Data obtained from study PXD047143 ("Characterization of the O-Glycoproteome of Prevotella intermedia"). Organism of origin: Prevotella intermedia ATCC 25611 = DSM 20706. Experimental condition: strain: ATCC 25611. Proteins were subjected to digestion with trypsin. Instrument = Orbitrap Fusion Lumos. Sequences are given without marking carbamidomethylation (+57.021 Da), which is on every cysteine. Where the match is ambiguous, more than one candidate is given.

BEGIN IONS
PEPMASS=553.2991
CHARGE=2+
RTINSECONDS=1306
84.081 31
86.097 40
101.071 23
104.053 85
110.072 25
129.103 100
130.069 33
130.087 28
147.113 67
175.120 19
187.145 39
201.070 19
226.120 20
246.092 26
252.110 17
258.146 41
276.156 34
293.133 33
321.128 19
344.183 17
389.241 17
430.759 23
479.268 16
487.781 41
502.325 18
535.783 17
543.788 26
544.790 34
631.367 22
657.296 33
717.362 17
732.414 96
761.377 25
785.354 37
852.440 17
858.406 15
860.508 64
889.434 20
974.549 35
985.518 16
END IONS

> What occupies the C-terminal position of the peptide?
It is lysine (K).

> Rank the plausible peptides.
MNKTELIEK [99%]

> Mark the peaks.
84.08 [immonium K-NH3], 86.10 [immonium L/I], 104.05 [immonium M], 129.10 [y1-H2O], 130.09 [y1-NH3], 147.11 [y1], 246.09 [b2], 258.15 [y2-H2O], 276.16 [y2], 344.18 [int. TEL], 389.24 [y3], 430.76 [y7²⁺], 479.27 [y8-NH3²⁺], 487.78 [y8²⁺], 502.33 [y4], 544.79 [parent-NH3²⁺], 631.37 [y5], 717.36 [b6], 732.41 [y6], 860.51 [y7], 974.55 [y8]

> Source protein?
DNA-binding protein HU (CLI71_08670, A0A0H5B3P9), residues 1 to 9; number of other genes with the same peptide: 1.

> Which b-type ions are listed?
b2 and b6.

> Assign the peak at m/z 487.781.
At m/z 487.781 the ion is y8²⁺, which denotes the last 8 residues (NKTELIEK), charge 2+.

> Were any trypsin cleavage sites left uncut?
Yes, 1: after K3.